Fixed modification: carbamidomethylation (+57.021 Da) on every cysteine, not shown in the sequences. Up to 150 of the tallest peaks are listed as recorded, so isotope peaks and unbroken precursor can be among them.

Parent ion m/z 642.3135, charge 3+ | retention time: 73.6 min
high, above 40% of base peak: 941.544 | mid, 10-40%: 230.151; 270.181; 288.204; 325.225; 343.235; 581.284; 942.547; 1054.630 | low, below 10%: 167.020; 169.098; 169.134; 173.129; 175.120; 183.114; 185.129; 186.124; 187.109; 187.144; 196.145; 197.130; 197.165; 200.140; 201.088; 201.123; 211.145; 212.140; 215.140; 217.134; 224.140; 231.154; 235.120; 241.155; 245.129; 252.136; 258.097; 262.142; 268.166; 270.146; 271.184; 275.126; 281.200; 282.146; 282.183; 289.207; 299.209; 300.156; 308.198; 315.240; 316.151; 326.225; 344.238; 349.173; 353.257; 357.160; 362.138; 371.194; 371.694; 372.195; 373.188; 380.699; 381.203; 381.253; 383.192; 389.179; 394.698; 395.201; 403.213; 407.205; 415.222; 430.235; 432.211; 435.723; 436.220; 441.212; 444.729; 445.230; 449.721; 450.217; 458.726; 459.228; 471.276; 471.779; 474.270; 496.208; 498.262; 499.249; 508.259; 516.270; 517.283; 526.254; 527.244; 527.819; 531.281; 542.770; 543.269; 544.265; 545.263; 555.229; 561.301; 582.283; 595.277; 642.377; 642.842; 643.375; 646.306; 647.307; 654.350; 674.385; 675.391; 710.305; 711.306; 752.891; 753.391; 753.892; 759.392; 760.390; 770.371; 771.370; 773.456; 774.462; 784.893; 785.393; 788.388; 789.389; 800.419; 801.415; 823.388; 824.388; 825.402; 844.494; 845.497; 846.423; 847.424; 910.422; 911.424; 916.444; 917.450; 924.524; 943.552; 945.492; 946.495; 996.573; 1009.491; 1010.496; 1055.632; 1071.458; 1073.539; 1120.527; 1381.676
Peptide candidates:
1. [+42.0106]-LNHHPFQVSIDVM[+15.9949]SDK [medium]
Observed mass: 1923.919 Da
Fragment ions:
262.14 y2
349.17 y3
496.21 y4
595.28 y5
710.31 y6
823.39 y7
910.42 y8
1009.49 y9
1381.68 y12
270.15 b2
407.21 b3
544.27 b4
788.39 b6
394.70 b6(2+)
916.44 b7
458.73 b7(2+)
508.26 b8(2+)
432.21 y4-CH4SO
531.28 y5-CH4SO
646.31 y6-CH4SO
759.39 y7-CH4SO
846.42 y8-CH4SO
945.49 y9-CH4SO
1120.53 y10-NH3
252.14 b2-H2O
526.25 b4-H2O
770.37 b6-H2O
449.72 b7-H2O(2+)
450.22 b7-NH3(2+)
542.77 b9-H2O(2+)
516.27 a4
760.39 a6
395.20 b6(2+) iso1
459.23 b7(2+) iso1
543.27 b9-H2O(2+) iso1
545.26 b4 iso1
647.31 y6-CH4SO iso1
711.31 y6 iso1
771.37 b6-H2O iso1
789.39 b6 iso1
824.39 y7 iso1
847.42 y8-CH4SO iso1
911.42 y8 iso1
917.45 b7 iso1
946.50 y9-CH4SO iso1
1010.50 y9 iso1

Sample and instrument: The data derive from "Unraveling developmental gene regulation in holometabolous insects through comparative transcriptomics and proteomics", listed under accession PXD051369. Sample origin: Bombyx mori. Experimental condition: material: whole animal; time: pupa, day 3 post-pupation; stage: pupa. Proteins were cut into peptides with trypsin. Instrument: Orbitrap Exploris 480, HCD.